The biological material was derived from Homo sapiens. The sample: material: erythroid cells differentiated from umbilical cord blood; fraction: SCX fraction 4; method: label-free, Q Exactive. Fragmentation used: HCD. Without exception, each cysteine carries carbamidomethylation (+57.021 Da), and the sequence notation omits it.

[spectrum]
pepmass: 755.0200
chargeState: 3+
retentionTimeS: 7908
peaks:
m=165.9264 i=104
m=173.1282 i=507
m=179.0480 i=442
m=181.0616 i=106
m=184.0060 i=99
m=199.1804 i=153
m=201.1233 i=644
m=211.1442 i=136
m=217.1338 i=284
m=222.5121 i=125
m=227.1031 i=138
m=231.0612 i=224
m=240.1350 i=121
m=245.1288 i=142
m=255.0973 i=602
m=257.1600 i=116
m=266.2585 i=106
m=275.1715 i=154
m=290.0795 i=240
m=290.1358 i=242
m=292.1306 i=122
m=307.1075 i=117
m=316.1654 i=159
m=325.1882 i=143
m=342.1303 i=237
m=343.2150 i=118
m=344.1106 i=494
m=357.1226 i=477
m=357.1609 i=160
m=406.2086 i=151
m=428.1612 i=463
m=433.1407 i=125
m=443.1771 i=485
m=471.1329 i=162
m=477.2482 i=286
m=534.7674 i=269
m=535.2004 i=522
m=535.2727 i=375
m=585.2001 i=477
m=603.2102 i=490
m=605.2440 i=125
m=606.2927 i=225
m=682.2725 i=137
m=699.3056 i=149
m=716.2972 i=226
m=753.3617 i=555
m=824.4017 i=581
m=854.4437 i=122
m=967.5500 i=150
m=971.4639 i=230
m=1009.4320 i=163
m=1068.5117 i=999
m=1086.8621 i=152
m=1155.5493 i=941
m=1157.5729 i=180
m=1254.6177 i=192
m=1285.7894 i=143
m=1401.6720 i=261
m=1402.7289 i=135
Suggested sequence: [Acetyl]-TECTSLQFVSPFAFEAMQK
Conf.: secure, 99%
Formula: C101H151N23O32S2
Bond coverage: 12 of 18
Species: Homo sapiens
Fragment ions: 255.0973 -> b2-H2O+; 257.1600 -> y2-H2O+; 275.1715 -> y2+; 316.1654 -> internal PFA; 406.2086 -> y3+; 433.1407 -> b3+; 477.2482 -> y4+; 534.7674 -> y9++; 603.2102 -> b5-H2O+; 606.2927 -> y5+; 716.2972 -> b6-H2O+; 753.3617 -> y6+; 824.4017 -> y7+; 971.4639 -> y8+; 1009.4320 -> b8+; 1068.5117 -> y9+; 1155.5493 -> y10+; 1254.6177 -> y11+; 1401.6720 -> y12+